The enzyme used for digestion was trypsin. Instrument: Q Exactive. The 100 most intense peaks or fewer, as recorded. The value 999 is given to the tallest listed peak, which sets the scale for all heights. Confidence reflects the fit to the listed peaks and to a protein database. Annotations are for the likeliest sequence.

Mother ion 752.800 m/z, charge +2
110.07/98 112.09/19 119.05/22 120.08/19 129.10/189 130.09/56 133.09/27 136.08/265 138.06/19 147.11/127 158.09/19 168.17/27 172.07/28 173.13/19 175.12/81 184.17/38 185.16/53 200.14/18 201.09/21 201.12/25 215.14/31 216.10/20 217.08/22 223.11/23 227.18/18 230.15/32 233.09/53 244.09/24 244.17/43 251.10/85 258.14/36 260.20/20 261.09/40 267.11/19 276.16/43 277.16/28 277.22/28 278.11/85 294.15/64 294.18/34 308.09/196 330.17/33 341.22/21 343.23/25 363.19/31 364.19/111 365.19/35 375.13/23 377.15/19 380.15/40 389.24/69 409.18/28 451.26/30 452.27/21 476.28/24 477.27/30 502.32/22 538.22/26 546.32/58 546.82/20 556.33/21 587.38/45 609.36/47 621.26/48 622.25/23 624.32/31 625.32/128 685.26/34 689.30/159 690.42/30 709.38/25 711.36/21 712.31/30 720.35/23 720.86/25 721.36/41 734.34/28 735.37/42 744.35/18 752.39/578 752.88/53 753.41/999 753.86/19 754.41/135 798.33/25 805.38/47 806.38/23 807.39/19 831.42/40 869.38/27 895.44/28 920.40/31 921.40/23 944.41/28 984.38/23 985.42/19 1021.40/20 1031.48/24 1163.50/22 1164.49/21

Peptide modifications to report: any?
Yes. Modification list: oxidation on M8 and oxidation on M11.

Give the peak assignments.
y1 +K = 147.11, y2 +M[Oxidation] = 294.15, y3 +D = 409.18, y4 +E = 538.22, y5 +M[Oxidation] = 685.26, y6 +L = 798.33, y7 +A = 869.38, b2 +YN = 278.11, y1-H2O = 129.10, y1-NH3 = 130.09, y2-CH4SO = 230.15, y5-CH4SO = 621.26, y6-CH4SO = 734.34, y7-CH4SO = 805.38, y8-CH4SO = 920.40, b2-NH3 = 261.09, b3-NH3 = 375.13, Y immonium = 136.08, y7-CH4SO iso1 = 806.38, y8-CH4SO iso1 = 921.40

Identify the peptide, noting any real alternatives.
  YNNEDALM[Oxidation]EDM[Oxidation]K (0.99)

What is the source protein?
Polybromo 1, like isoform X1 (pbrm1l, A0AC58JR26), residues 544 to 555.

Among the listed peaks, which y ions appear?
y1, y2, y3, y4, y5, y6 and y7.